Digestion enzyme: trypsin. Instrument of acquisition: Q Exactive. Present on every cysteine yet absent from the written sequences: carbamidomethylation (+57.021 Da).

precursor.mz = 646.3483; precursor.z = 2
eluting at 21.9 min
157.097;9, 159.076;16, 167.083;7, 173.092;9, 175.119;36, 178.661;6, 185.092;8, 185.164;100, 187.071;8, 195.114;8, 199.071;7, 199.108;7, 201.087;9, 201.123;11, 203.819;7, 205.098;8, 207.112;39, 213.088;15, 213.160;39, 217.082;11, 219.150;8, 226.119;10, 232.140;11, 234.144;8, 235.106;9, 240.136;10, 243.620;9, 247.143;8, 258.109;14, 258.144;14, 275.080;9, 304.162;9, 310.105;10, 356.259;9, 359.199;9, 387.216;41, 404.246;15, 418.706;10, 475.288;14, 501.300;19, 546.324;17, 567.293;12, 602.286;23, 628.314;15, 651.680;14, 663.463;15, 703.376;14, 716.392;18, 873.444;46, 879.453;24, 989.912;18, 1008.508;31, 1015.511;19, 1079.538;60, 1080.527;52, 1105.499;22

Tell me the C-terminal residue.
Lysine, K.

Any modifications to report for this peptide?
The answer is no.

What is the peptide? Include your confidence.
#1 VIAEGFEAAKEK (0.99)

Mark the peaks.
404.246 -> y3 +KEK; 475.288 -> y4 +A; 546.324 -> y5 +A; 879.453 -> y8 +GFE; 1008.508 -> y9 +E; 1079.538 -> y10 +A; 213.160 -> b2 +VI; 258.144 -> y2-18; 185.164 -> a2; 258.109 -> int(AEG)

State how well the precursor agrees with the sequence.
The m/z calculates to 646.3483, so the error is +0.1 ppm.

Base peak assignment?
The signal at m/z 185.164 corresponds to a2, namely the first 2 residues (VI), charge 1+, minus CO.

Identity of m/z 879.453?
The ion y8 accounts for m/z 879.453: the last 8 residues (GFEAAKEK), charge 1+.